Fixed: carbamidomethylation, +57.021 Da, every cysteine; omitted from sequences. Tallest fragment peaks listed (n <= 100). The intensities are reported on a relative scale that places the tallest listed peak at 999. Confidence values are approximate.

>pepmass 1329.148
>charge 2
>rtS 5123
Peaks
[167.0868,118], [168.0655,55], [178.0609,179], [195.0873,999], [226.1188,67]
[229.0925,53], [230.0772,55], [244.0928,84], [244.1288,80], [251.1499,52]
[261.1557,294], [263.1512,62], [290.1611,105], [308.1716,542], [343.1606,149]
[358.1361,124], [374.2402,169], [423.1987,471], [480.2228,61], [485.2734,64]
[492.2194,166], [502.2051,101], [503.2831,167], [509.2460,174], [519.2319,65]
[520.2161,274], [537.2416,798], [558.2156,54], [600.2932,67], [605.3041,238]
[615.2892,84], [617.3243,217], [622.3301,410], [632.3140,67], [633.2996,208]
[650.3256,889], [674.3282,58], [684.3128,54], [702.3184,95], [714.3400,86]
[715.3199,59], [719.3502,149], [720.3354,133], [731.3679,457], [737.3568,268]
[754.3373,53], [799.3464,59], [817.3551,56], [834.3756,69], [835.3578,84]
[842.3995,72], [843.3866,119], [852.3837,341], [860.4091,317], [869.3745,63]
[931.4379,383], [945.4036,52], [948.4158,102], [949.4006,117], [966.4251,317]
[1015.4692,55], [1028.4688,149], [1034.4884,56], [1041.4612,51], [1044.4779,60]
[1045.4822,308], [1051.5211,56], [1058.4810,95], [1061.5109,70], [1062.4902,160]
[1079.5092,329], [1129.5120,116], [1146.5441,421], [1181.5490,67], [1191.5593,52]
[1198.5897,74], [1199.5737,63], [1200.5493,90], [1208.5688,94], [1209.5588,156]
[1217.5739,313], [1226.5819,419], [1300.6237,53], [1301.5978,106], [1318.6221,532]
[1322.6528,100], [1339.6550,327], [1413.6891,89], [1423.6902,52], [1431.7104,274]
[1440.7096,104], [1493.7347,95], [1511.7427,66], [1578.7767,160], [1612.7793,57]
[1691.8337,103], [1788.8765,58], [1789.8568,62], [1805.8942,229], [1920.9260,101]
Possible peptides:
- GHLDNISN(+0.98)NLFLTATNAENNELNK, 99%
Chemical formula: C112H177N33O42 | Share of listed intensity explained: 86% | Bond coverage: 22 of 23 | Source protein: aconitate hydratase (g.37025, A0A1B6G2I2)
Ion assignments: [(261.16, "y2"), (374.24, "y3"), (503.28, "y4"), (617.32, "y5"), (731.37, "y6"), (860.41, "y7"), (931.44, "y8"), (1045.48, "y9"), (1146.54, "y10"), (1217.57, "y11"), (1318.62, "y12"), (1431.71, "y13"), (1578.78, "y14"), (1805.89, "y16"), (1920.93, "y17"), (1300.62, "y23++"), (195.09, "b2"), (308.17, "b3"), (423.20, "b4"), (537.24, "b5"), (650.33, "b6"), (737.36, "b7"), (852.38, "b8"), (966.43, "b9"), (1079.51, "b10"), (1226.58, "b11"), (1339.66, "b12"), (1440.71, "b13"), (1511.74, "b14"), (1612.78, "b15"), (244.13, "y2-NH3"), (485.27, "y4-H2O"), (600.29, "y5-NH3"), (714.34, "y6-NH3"), (842.40, "y7-H2O"), (843.39, "y7-NH3"), (1028.47, "y9-NH3"), (1129.51, "y10-NH3"), (1199.57, "y11-H2O"), (1200.55, "y11-NH3"), (1301.60, "y12-NH3"), (1413.69, "y13-H2O"), (1788.88, "y16-NH3"), (290.16, "b3-H2O"), (519.23, "b5-H2O"), (520.22, "b5-NH3"), (632.31, "b6-H2O"), (633.30, "b6-NH3"), (719.35, "b7-H2O"), (720.34, "b7-NH3"), (834.38, "b8-H2O"), (835.36, "b8-NH3"), (948.42, "b9-H2O"), (949.40, "b9-NH3"), (1062.49, "b10-NH3"), (1208.57, "b11-H2O"), (1209.56, "b11-NH3"), (1423.69, "b13-NH3"), (1493.73, "b14-H2O"), (509.25, "a5"), (622.33, "a6"), (1051.52, "a10"), (1198.59, "a11"), (229.09, "int(NN)"), (230.08, "int(DN)"), (244.09, "int(EN)"), (251.15, "int(HL)"), (343.16, "int(LDN)"), (358.14, "int(ENN)"), (480.22, "int(HLDN)")]

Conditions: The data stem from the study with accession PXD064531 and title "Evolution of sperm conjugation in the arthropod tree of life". Conditions of this sample: organism: Cuerna striata; material: spermatostyles (pooled from several males); extract: SDS-PAGE gel slice, in-gel tryptic digest; fraction: gel slice 2. Proteins were subjected to digestion with trypsin. Instrument of acquisition: Orbitrap Fusion Lumos.